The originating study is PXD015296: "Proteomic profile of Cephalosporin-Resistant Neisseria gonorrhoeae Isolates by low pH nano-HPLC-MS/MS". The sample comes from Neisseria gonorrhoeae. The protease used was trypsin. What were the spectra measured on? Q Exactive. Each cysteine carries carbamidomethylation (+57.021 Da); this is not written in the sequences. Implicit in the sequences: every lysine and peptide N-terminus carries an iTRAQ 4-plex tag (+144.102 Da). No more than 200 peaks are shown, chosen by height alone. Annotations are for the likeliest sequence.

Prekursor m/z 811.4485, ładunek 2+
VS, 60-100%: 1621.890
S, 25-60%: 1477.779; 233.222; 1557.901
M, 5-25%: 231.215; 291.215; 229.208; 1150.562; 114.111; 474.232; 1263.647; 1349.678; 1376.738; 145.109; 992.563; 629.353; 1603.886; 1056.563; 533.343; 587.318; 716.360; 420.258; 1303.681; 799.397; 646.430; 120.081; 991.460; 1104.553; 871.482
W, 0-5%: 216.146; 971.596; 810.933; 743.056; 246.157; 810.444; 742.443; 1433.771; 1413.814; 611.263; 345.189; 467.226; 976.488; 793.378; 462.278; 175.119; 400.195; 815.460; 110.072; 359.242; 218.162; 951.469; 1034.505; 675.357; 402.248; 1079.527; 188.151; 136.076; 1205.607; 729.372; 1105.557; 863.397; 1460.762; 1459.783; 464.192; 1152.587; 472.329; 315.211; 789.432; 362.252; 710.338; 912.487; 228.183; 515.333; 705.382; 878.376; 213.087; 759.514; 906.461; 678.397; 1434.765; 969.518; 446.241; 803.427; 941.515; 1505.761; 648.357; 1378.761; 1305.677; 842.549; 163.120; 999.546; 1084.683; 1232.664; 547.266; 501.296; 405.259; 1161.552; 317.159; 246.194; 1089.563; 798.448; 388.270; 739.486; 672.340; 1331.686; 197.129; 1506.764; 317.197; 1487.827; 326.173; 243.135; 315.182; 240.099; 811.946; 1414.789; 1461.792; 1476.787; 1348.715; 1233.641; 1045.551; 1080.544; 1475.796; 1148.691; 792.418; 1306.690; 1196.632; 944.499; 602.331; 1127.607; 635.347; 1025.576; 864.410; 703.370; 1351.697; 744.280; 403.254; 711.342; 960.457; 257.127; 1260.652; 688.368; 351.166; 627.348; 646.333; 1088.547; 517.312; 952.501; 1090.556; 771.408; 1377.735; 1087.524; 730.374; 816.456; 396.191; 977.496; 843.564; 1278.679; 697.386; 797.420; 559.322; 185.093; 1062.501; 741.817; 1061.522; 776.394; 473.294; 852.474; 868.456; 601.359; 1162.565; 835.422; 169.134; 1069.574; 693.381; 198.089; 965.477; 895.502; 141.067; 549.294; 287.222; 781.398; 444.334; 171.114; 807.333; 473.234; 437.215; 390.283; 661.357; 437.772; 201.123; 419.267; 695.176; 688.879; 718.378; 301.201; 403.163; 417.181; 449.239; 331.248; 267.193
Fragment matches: 291.215 -> y1 +K, 420.258 -> y2 +E, 533.343 -> y3 +L, 646.430 -> y4 +L, 759.514 -> y5 +L, 216.146 -> b1 +A, 345.189 -> b2 +E, 474.232 -> b3 +E, 587.318 -> b4 +I, 716.360 -> b5 +E, 863.397 -> b6 +M(+15.99), 976.488 -> b7 +L, 1089.563 -> b8 +L, 1331.686 -> b10 +LE, 402.248 -> y2-H2O, 515.333 -> y3-H2O, 842.549 -> y6-CH4SO, 971.596 -> y7-CH4SO, 1084.683 -> y8-CH4SO, 799.397 -> b6-CH4SO, 912.487 -> b7-CH4SO, 188.151 -> a1, 317.197 -> a2, 446.241 -> a3, 559.322 -> a4, 688.368 -> a5, 1621.890 -> prec, 145.109 -> whole tag, 114.111 -> tag reporter, 403.254 -> y2-H2O iso1, 977.496 -> b7 iso1
Candidate: AEEIEM(+15.99)LLLEK [0.99]
Modifications: oxidation on M6
Precursor mass error: -3.9 ppm
Matched intensity: 32%
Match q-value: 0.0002
Measured neutral mass: 1620.882 Da
Order not fixed by the main ion series: none
Probably co-isolated: GM(+15.99)DFVTLPDFTTEHYGIAVR, charge 3, m/z 810.40; its peaks: 175.119 -> y1, 464.192 -> b3, 611.263 -> b4, 678.397 -> y6, 944.499 -> y8, 1045.551 -> y9